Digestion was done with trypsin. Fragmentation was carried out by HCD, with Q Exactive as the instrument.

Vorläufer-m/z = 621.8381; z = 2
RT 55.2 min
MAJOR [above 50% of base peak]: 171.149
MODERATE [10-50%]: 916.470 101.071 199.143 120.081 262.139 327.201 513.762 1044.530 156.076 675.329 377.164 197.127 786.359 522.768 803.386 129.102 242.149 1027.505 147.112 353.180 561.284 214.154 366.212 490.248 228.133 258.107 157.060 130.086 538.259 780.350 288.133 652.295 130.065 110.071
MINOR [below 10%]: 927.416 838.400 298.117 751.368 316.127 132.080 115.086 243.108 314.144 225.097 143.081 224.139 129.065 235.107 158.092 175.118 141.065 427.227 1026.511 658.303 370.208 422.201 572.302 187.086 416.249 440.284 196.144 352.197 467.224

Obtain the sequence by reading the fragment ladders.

The precursor ion at m/z 621.8381 carries charge 2+, so its neutral mass is 1241.662 Da.

y-ion series, C-terminus onward, starting at 19.018 (water plus a proton):
y1 147.112: +128.094 = K
y2 262.139: +115.027 = D
y3 377.164: +115.025 = D
y4 490.248: +113.084 = L/I
y5 561.284: +71.036 = A
y6 675.329: +114.045 = N
y7 803.386: +128.057 = Q
y8 916.470: +113.084 = L/I
y9 1044.530: +128.060 = Q
Last y -> MH+ (whole peptide): 198.14 = a gap consistent with V + V

Beginning at a proton (1.007), read the b ions from the N-terminus:
b2 199.143: +198.136 = a gap consistent with V + V
b3 327.201: +128.058 = Q
b4 440.284: +113.083 = L/I

These steps get as far as (198.136 Da)QLQNALDDK, leaving the gaps open. L = Leu or Ile.

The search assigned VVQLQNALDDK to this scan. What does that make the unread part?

VV weighs 198.137, for the gap of 198.136.
The whole peptide comes to 1241.662 Da, against 1241.662 measured.

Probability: 0.99
Labelled peaks: y1 at 147.112, y2 at 262.139, y3 at 377.164, y4 at 490.248, y5 at 561.284, y6 at 675.329, y7 at 803.386, y8 at 916.470, y9 at 1044.530, y9²⁺ at 522.768, y10²⁺ at 572.302, b2 at 199.143, b3 at 327.201, b4 at 440.284, y1-H2O at 129.102, y1-NH3 at 130.086, y6-NH3 at 658.303, y7-NH3 at 786.359, y9-H2O at 1026.511, y9-NH3 at 1027.505, y9-H2O²⁺ at 513.762, a2 at 171.149, int QL-CO at 214.154, int VQ at 228.133, int QL at 242.149, int QN at 243.108, int QNA at 314.144, int QLQ at 370.208, int LQNA at 427.227, immonium Q at 101.071